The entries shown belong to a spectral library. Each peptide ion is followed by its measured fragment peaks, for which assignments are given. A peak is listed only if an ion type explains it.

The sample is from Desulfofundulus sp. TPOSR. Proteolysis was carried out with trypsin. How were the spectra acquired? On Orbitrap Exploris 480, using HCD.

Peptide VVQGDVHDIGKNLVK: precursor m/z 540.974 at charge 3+
101.071 | 14% Q immonium
110.072 | 8% H immonium
129.103 | 16% y1-H2O
130.087 | 6% y1-NH3
147.113 | 16% y1
171.150 | 100% a2
199.145 | 28% b2
228.135 | 17% int VQ
246.183 | 10% y2
301.116 | 6% int QGD
512.306 | 19% y9^2+
561.837 | 15% y10^2+
647.862 | 39% y12^2+
658.427 | 13% y6
702.886 | 33% y13-H2O^2+
703.381 | 94% y13-NH3^2+
711.892 | 43% y13^2+
761.427 | 27% y14^2+
771.514 | 11% y7
886.543 | 18% y8
1023.597 | 13% y9
How sure: probable, 90%

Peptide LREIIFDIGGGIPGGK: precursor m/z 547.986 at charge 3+
120.081 | 29% F immonium
129.103 | 4% y1-H2O
143.118 | 3% int IG-CO
171.114 | 3% int IG
204.135 | 4% y2
261.158 | 8% y3
263.104 | 14% int FD
285.157 | 4% int IGGG
340.199 | 5% y4-H2O
358.210 | 100% y4
376.190 | 4% int IFD
399.237 | 5% b3
471.300 | 4% y5
512.321 | 18% b4
528.314 | 5% y6
585.339 | 17% y7
597.413 | 7% a5
625.406 | 37% b5
642.360 | 69% y8
755.446 | 7% y9
772.474 | 12% b6
887.503 | 97% b7
1000.591 | 3% b8
How sure: secure, 99%